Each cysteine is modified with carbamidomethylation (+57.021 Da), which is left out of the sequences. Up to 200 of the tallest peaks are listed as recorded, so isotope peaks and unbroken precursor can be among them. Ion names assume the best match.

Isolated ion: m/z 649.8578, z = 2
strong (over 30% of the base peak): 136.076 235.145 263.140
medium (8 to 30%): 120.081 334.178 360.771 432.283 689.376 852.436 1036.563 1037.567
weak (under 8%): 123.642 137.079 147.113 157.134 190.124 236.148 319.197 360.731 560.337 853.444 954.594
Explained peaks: y(1) +K 147.113, y(3) +AT 319.197, y(4) +L 432.283, y(5) +Q 560.337, y(6) +E 689.376, y(7) +Y 852.436, y(9) +AL 1036.563, b(2) +YV 263.140, b(3) +A 334.178, a(2) 235.145, Imm-Y 136.076, Imm-Y+i 137.079, a(2)+i 236.148, y(7)+i 853.444, y(9)+i 1037.567
Interpretation: YVALYEQLATK
Confidence: 99%
Alternative assignments: none
Mods: none; Chemical formula: C61H95N13O18; Explained intensity: 87%; Bond coverage: 8 of 10; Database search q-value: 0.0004; From protein: Acyl-CoA-binding protein (acbA, Q5FXM5); Precursor neutral mass: 1297.701 Da; Order not shown by the fragments: Y1-V2, A9-T10

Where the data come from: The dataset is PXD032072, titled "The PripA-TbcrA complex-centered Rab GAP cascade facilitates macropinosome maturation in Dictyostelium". The origin of the sample is Dictyostelium discoideum. Cleavage enzyme: trypsin. Mass spectrometer Q Exactive, fragmentation HCD.